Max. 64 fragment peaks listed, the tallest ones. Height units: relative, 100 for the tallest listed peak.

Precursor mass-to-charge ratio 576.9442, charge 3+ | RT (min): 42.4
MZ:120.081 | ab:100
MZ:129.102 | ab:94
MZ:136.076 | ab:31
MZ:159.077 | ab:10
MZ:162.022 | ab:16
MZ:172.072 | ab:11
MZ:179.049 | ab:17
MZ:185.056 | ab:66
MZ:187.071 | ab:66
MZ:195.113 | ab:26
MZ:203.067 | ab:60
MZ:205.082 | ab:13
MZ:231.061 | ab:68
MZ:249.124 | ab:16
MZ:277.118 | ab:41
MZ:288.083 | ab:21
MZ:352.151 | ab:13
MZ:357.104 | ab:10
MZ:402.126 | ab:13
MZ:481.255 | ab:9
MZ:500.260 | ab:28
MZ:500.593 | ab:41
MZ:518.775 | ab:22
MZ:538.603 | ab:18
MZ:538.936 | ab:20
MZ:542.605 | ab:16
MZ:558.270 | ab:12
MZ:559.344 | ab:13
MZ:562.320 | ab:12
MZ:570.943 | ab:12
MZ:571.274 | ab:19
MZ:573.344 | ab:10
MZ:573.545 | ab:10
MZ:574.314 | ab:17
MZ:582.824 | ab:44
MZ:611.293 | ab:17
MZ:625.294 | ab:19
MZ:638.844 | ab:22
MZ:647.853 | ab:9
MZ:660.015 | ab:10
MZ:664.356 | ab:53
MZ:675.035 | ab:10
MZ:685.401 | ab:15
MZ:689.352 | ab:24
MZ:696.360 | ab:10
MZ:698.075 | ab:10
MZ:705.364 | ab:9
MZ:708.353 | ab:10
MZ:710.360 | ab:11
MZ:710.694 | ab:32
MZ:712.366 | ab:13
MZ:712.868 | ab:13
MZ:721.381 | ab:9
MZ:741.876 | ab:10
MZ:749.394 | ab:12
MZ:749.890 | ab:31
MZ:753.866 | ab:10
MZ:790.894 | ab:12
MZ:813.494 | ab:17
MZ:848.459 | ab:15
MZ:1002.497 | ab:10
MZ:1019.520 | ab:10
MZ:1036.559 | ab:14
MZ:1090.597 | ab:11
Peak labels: y2 +EG 205.08; y3 +F 352.15; y6 +EVK 708.35; y9 +TRA 1036.56; y9(2+) 518.78; y10(2+) +K 582.82; y11(2+) +Y 664.36; y12(2+) +N 721.38; y12(3+) 481.26; y13(2+) +G 749.89; y13(3+) 500.26; y14(3+) +D 538.60; b2 +DD 231.06; b3 +G 288.08; b4 +N 402.13; b11(2+) 625.29; b12(2+) +K 689.35; y2-H2O 187.07; y9-NH3 1019.52; y10-NH3(2+) 574.31; y12-H2O(2+) 712.37; y12-NH3(2+) 712.87; b13-H2O(2+) 753.87; a2 203.07; prec-H2O(3+) 570.94; prec-NH3(3+) 571.27; internal GN 172.07; internal FE-CO 249.12; internal FE 277.12; imm(F) 120.08; imm(Y) 136.08; y13(3+) 13C 500.59; y14(3+) 13C 538.94
Match: DDGNYKTRAEVKFEG
Confidence: near certain, 99%
Molecular formula: C74H113N21O27 | Precursor error: -0.4 ppm | Intensity explained: 62% | Bonds covered: 10 of 14 | Protein match: Green fluorescent protein (GFP, P42212) | Species: Aequorea victoria | Observed mass: 1727.811 Da | Residues the ladder does not order: T7-A9, E10-V11, E14-G15

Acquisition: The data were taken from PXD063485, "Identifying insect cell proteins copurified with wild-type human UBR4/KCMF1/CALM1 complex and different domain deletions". Sample from Trichoplusia ni. Sample details: strain: High Five cells; material: purified recombinant human UBR4/KCMF1/CALM1 complex with copurified insect proteins; extract: HisTrap affinity and size-exclusion purification. Protease: Asp-N. Spectra from Orbitrap Exploris 480, fragmentation method HCD.